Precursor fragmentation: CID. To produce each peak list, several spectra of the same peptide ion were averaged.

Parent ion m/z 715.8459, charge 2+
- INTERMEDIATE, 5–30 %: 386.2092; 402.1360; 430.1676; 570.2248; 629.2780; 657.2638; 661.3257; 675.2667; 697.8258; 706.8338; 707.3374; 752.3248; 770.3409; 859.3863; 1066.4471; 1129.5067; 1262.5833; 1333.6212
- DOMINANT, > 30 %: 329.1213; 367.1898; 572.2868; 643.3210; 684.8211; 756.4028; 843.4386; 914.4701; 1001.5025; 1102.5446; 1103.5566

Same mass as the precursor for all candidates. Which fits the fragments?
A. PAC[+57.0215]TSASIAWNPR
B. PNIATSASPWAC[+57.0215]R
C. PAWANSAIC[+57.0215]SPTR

A fits best.

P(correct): 99%
Identified fragments: 329.1213 is b3; 386.2092 is y3; 430.1676 is b4; 570.2248 is b6-H2O; 572.2868 is y4; 643.3210 is y5; 657.2638 is b7-H2O; 675.2667 is b7; 706.8338 is precursor-H2O²⁺; 707.3374 is precursor-H2O²⁺ isotope; 756.4028 is y6; 770.3409 is b8-H2O; 843.4386 is y7; 859.3863 is b9; 914.4701 is y8; 1001.5025 is y9; 1102.5446 is y10; 1103.5566 is y10 isotope; 1262.5833 is y11; 1333.6212 is y12